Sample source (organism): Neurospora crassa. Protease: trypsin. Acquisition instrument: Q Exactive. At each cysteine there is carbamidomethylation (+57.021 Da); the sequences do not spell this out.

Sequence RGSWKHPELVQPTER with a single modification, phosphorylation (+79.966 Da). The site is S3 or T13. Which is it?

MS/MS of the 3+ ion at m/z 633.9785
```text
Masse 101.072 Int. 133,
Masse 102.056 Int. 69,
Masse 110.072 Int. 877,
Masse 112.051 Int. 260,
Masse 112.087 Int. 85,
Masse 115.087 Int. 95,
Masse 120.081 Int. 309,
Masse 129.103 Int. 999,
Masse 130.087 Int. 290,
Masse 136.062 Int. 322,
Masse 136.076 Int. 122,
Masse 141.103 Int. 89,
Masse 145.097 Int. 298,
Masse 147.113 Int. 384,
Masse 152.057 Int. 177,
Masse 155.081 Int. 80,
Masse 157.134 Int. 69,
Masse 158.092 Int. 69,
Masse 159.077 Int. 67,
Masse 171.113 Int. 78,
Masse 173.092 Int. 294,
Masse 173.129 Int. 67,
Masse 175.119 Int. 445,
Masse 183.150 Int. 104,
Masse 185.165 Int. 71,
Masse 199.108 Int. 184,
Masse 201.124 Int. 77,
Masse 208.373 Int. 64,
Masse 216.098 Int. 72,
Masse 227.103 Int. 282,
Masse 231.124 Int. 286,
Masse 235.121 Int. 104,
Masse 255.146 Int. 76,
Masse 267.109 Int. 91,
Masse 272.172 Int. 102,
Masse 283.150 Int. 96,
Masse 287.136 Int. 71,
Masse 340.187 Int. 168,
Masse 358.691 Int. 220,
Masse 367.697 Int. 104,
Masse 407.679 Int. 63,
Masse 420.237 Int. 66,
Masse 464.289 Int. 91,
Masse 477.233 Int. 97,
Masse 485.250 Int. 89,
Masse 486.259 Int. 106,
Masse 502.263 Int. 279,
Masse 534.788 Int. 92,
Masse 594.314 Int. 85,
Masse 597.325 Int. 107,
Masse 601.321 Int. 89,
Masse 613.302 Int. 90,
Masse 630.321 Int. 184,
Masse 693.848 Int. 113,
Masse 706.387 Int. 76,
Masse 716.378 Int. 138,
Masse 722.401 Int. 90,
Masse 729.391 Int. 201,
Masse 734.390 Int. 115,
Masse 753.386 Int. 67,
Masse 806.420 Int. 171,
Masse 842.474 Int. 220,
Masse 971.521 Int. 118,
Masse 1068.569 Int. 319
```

Result: site S3, RGS(ph)WKHPELVQPTER. Take y4 at 502.263, y7 at 842.474 and y9 at 1068.569: this evidence fits S3 and not T13.

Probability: 99%
Fragment matches: 101.072 is Q immonium | 102.056 is E immonium | 110.072 is H immonium | 112.087 is R-NH3 immonium | 158.092 is y1-NH3 | 175.119 is y1 | 235.121 is b4-H3PO4 2+ | 283.150 is b3-H3PO4 | 287.136 is y2-NH3 | 340.187 is int PEL | 367.697 is b6-H3PO4 2+ | 407.679 is b6-H2O 2+ | 486.259 is y8 2+ | 502.263 is y4 | 534.788 is y9 2+ | 594.314 is y10-H2O 2+ | 597.325 is b5-H3PO4 | 601.321 is precursor-H3PO4 3+ | 630.321 is y5 | 729.391 is y6 | 734.390 is b6-H3PO4 | 842.474 is y7 | 971.521 is y8 | 1068.569 is y9